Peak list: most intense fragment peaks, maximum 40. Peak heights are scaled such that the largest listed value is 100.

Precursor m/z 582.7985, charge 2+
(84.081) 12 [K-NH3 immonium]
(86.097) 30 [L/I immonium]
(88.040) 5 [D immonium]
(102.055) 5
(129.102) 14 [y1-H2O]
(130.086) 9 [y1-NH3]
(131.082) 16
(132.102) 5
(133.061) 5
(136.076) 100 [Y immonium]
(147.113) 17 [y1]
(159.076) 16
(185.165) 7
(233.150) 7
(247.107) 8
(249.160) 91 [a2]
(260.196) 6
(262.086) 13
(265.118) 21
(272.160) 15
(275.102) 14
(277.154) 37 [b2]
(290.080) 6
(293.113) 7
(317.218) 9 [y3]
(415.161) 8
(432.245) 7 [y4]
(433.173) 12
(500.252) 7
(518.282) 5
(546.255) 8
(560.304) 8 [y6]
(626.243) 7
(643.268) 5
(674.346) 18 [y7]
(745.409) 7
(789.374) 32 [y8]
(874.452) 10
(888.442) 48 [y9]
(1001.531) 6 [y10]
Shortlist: {"YLVDNGADAVK": "secure"}
Precursor error: +0.2 ppm | Explained intensity: 67% | Cleavages seen: 8 of 10 | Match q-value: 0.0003 | Species: Segatella baroniae | Observed mass: 1163.582 Da | Stretches of unproven order: G6-A7, A9-V10

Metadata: Organism of origin: Segatella baroniae B14. Sample conditions: strain: B14; material: cells; medium: M2-B. Digested with trypsin. Fragmentation by HCD; spectra measured on Q Exactive HF.